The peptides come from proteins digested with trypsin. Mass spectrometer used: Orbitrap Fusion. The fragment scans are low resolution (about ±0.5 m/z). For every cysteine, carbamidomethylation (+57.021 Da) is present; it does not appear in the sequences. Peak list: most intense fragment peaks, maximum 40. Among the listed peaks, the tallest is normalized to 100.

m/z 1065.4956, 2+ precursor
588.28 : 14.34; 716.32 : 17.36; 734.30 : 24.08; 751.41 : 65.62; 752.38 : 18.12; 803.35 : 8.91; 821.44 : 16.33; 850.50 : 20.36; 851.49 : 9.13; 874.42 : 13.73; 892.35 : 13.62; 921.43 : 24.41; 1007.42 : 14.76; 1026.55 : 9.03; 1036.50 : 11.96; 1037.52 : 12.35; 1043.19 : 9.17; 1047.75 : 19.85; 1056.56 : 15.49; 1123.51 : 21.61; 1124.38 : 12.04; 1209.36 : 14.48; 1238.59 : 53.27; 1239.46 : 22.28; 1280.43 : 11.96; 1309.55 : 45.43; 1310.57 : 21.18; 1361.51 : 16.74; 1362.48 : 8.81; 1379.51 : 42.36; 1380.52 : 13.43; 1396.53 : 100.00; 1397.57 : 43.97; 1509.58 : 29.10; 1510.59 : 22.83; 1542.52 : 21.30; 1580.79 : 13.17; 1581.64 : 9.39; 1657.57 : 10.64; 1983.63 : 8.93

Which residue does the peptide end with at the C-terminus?
Lysine, K.

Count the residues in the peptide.
The peptide is 20 residues long.

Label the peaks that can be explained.
588.28,y5
751.41,y6 +Y
850.50,y7 +V
921.43,y8 +A
1036.50,y9 +D
1123.51,y10 +S
1238.59,y11 +D
1309.55,y12 +A
1396.53,y13 +S
1509.58,y14 +L
1580.79,y15 +A
734.30,b7
821.44,b8 +S
892.35,b9 +A
1007.42,b10 +D
1209.36,b12 +SD
1280.43,b13 +A
1379.51,b14 +V
1542.52,b15 +Y
1657.57,b16 +D
716.32,b7-18
803.35,b8-18
874.42,b9-18
1361.51,b14-18
1056.56,parent-18^2
752.38,y6+i
851.49,y7+i
1124.38,y10+i
1239.46,y11+i
1310.57,y12+i
1362.48,b14-18+i
1380.52,b14+i
1397.57,y13+i
1510.59,y14+i
1581.64,y15+i

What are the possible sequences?
GEDFTALSADSDAVYDQVVK
ID confidence: 99%

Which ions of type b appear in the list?
b7, b8, b9, b10, b12, b13, b14, b15 and b16.

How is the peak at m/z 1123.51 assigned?
m/z 1123.51 corresponds to y10, i.e. the last 10 residues (SDAVYDQVVK), charge 1+.